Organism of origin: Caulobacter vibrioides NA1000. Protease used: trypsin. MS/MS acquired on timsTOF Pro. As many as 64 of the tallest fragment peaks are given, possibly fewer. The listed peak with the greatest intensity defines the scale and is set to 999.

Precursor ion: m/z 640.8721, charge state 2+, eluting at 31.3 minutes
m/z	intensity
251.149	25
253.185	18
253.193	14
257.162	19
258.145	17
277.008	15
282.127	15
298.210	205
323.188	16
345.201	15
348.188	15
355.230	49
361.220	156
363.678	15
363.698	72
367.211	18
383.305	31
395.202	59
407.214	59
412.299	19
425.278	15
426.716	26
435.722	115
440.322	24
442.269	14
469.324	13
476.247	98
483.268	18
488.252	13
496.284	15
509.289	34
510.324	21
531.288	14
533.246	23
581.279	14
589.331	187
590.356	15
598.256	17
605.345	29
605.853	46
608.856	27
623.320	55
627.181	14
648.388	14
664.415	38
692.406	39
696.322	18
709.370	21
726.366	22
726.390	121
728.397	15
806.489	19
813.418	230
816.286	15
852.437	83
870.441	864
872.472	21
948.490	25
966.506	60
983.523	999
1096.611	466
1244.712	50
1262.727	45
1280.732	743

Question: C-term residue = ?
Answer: Arginine (R).

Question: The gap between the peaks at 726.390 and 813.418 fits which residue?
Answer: Delta = 87.028; match: serine (S) (residue mass 87.032).

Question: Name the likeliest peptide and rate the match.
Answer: ALIIGSHIDSVR
Match confidence: 99%

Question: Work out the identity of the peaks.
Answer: [(251.149, "HI internal"), (257.162, "y2-NH3"), (258.145, "IGS internal"), (298.210, "b3"), (361.220, "y3"), (363.698, "y6++"), (395.202, "IGSH internal"), (407.214, "y7++"), (426.716, "y8-H2O++"), (435.722, "y8++"), (476.247, "y4"), (483.268, "y9-H2O++"), (589.331, "y5"), (605.345, "y11++"), (664.415, "a7"), (692.406, "b7"), (709.370, "y6-NH3"), (726.390, "y6"), (813.418, "y7"), (852.437, "y8-H2O"), (870.441, "y8"), (966.506, "y9-NH3"), (983.523, "y9"), (1096.611, "y10"), (1280.732, "p")]

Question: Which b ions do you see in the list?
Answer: b3 and b7.